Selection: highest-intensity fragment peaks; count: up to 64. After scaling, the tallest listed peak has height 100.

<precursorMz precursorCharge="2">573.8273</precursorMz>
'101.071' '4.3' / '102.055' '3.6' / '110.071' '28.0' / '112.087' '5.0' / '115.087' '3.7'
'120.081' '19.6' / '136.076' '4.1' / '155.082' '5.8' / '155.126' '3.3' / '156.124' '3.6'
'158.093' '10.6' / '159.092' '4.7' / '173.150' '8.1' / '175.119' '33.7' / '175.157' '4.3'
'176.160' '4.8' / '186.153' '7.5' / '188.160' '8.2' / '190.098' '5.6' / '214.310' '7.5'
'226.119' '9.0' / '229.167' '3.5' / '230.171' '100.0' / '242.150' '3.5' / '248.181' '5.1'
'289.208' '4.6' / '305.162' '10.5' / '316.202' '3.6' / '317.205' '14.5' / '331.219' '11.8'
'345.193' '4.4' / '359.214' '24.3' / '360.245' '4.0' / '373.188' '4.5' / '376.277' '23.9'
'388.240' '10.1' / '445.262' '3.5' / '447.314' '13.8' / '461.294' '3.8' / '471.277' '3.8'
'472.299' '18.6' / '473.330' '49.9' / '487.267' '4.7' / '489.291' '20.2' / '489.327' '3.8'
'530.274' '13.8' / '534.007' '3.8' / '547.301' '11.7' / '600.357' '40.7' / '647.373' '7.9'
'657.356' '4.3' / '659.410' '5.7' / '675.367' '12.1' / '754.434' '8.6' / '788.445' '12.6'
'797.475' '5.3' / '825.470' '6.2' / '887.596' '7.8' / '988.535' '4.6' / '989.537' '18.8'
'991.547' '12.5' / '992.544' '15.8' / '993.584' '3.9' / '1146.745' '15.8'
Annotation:
imm. Q: 101.071
imm. E: 102.055
imm. R-NH3: 112.087
imm. F: 120.081
y1-NH3: 158.093
y1: 175.119
int(PGA): 226.119
cleaved tag: 230.171
y2-NH3: 305.162
a1: 331.219
b1: 359.214
int(PGAF): 373.188
b2: 472.299
y5-NH3: 530.274
y5: 547.301
b3: 600.357
b5: 754.434
y7: 788.445
a6: 797.475
b6: 825.470
Best hit: (+229.16)-EIQPGAFR, fairly high, 95%
Mods: a TMT 6/10/11-plex tag on the N-terminus; Chemical formula: C49[13C]4H84N13[15N]O14; Monoisotopic mass: 1145.6396 Da; Matched intensity: 47%; Backbone bonds with an ion: 6 of 7; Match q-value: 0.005; Protein match: Peroxidasin homolog (PXDN, Q92626); Species: Homo sapiens; Observed mass: 1145.640 Da; Order not fixed by the main ion series: P4-G5

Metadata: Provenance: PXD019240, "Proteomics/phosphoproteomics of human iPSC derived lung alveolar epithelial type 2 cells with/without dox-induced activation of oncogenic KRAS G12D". Species of origin: Homo sapiens. Conditions of this sample: strain: iPSC line with NKX2-1 GFP and SFTPC tdTomato reporters; material: iPSC-derived alveolar epithelial type 2 cells; genotype: doxycycline-inducible KRAS G12D in AAVS1; extract: whole proteome; tmt mix: doxycycline vs vehicle. The peptides result from digestion with trypsin. Which instrument? Q Exactive HF-X. Charge deconvolution was applied to those fragments whose charge was readable.